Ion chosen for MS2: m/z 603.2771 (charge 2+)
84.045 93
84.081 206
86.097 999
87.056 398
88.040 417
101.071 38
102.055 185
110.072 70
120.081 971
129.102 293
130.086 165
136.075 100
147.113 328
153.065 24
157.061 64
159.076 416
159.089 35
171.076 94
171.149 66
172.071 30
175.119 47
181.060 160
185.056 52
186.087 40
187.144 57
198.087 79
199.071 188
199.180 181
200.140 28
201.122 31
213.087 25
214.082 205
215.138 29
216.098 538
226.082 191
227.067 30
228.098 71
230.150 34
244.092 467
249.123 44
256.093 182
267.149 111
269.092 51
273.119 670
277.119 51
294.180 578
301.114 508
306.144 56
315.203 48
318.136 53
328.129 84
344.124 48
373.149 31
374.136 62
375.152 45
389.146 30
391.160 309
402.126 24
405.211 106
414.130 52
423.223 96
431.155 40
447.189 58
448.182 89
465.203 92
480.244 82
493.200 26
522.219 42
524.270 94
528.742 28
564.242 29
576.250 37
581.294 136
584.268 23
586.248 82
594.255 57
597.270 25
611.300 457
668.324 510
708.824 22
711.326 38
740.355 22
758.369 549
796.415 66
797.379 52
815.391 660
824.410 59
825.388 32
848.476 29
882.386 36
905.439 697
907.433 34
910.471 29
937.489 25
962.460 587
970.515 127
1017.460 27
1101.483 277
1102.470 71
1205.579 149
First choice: NEFFSTE[Carbamidomethyl]FK [uncertain]
Observed mass: 1204.540 Da
Marked peaks: y1 (147.113), y2 (294.180), y3 (480.244), y4 (581.294), y5 (668.324), y6 (815.391), y7 (962.460), b2 (244.092), b3 (391.160), y1-H2O (129.102), y1-NH3 (130.086), y6-H2O (797.379), b2-H2O (226.082), b2-NH3 (227.067), b3-H2O (373.149), b3-NH3 (374.136), a1 (87.056), a2 (216.098), internal-STE[Carbamidomethyl] (375.152), internal-FSTE[Carbamidomethyl] (522.219), imm E-H2O (84.045), imm K-NH3 (84.081), imm E (102.055), imm F (120.081)

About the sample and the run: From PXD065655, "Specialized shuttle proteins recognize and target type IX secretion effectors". organism=Flavobacterium johnsoniae. Peptides were generated by digestion with trypsin. The instrument in this experiment was Q Exactive Plus. Peaks come from MaxQuant's processed lists, in which most multiply charged fragments are given as 1+.